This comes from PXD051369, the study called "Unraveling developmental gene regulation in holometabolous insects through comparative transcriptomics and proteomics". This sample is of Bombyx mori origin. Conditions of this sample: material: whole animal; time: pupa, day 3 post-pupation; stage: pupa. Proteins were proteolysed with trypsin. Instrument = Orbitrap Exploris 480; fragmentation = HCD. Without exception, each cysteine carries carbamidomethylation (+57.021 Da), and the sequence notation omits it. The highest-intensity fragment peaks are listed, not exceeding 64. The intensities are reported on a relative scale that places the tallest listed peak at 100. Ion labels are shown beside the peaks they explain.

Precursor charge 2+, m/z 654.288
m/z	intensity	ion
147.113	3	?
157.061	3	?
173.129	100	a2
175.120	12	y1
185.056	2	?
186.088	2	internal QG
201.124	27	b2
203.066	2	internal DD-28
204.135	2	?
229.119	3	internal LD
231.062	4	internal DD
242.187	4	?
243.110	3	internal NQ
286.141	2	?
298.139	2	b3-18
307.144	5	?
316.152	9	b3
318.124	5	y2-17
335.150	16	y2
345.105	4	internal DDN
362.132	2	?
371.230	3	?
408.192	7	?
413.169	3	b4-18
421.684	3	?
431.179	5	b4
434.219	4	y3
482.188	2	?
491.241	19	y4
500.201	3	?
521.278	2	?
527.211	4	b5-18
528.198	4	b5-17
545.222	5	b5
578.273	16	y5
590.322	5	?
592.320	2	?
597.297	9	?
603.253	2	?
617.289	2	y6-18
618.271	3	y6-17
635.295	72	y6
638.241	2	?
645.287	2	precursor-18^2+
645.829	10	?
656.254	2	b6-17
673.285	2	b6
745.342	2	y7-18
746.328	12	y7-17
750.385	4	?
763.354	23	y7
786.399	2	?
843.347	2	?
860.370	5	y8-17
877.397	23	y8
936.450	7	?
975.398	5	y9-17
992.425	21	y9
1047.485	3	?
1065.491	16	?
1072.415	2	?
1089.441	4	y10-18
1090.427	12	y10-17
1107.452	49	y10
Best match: SLDDNQGSGVCR (99%)
Mods: only the fixed ones | Chemical formula: C49H82N18O22S | Bond coverage: 10 of 11 | Observed mass: 1306.561 Da | Order taken from the database: S1-L2
Likely co-fragmented peptide: IKEGESAAITCK, charge 2, m/z 653.84; its peaks: y1 147.113, b2 242.187, y2 307.144, b3 371.230, y3 408.192, y4 521.278, y7 750.385, b8 786.399, y9 936.450, y10 1065.491